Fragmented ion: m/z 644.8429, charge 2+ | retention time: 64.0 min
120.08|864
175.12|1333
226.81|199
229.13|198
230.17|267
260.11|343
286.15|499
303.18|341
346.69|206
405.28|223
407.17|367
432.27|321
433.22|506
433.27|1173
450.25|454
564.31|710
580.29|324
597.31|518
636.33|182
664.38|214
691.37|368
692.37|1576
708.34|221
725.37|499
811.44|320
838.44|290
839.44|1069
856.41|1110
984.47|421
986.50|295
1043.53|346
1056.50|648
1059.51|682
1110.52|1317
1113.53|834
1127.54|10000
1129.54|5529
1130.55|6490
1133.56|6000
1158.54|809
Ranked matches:
- (tmtpro)-QMQFFGAR	very strong
Chemical formula: C52[13C]7H90N14[15N]2O14S | Calculated monoisotopic mass: 1287.6719 Da | Bond coverage: 7 of 7 | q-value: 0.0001 | Stretches of unproven order: none
Peaks accounted for: 692.37 = b3, 175.12 = y1, 433.27 = b1, 856.41 = y7, 839.44 = b4, 120.08 = Imm-F, 564.31 = b2, 597.31 = y5, 433.22 = y4-17, 286.15 = y3-17, 725.37 = y6, 450.25 = y4, 407.17 = internal MQF, 1043.53 = b6, 303.18 = y3, 580.29 = y5-17, 811.44 = a4, 986.50 = b5, 405.28 = a1, 708.34 = y6-17, 664.38 = a3, 229.13 = y2-17, 636.33 = p-17^2

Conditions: Protein digestion was performed with trypsin. Data were collected on Orbitrap Fusion Lumos.